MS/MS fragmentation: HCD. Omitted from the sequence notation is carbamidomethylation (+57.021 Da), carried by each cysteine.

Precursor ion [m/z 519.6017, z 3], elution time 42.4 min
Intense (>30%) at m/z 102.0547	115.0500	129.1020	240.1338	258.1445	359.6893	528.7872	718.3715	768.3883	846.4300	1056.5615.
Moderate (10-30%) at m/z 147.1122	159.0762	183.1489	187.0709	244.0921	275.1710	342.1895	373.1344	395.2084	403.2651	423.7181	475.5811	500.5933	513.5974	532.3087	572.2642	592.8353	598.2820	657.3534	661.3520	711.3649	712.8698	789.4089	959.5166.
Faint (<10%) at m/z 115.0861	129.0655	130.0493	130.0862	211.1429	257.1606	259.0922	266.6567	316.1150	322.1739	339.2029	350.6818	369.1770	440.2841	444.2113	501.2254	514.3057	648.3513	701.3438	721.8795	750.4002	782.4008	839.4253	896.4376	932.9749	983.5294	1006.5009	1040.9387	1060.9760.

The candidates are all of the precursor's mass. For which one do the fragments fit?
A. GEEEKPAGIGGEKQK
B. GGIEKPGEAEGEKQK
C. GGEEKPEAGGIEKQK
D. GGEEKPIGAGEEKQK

Which one? D, GGEEKPIGAGEEKQK. Matching b and y ions: 8 for A, 14 for B, 17 for C and 27 for D.

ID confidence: firm
Annotated peaks: 129.1020 = y1-H2O; 718.3715 = y6; 846.4300 = y8; 102.0547 = E immonium; 528.7872 = y10++; 115.0500 = b2; 768.3883 = b8; 359.6893 = y6++; 1056.5615 = y10; 258.1445 = y2-NH3; 183.1489 = int(PI-CO); 532.3087 = y4; 500.5933 = y14+++; 598.2820 = b6; 187.0709 = int(GE); 423.7181 = y8++; 592.8353 = y11++; 657.3534 = y12++; 244.0921 = b3; 789.4089 = y7; 661.3520 = y5; 159.0762 = int(GE-CO); 373.1344 = b4; 711.3649 = b7; 395.2084 = y7++; 147.1122 = y1; 403.2651 = y3; 513.5974 = p-H2O+++; 275.1710 = y2; 959.5166 = y9; 712.8698 = y13-H2O++; 501.2254 = b5; 129.0655 = int(GA); 648.3513 = y12-H2O++; 130.0862 = y1-NH3; 257.1606 = y2-H2O; 322.1739 = y5-H2O++; 721.8795 = y13++; 259.0922 = int(EE); 211.1429 = int(PI); 316.1150 = int(GEE); 701.3438 = y6-NH3; 839.4253 = b9; 444.2113 = int(GEEK); 896.4376 = b10; 339.2029 = int(PIGA); 350.6818 = y6-H2O++; 266.6567 = y4++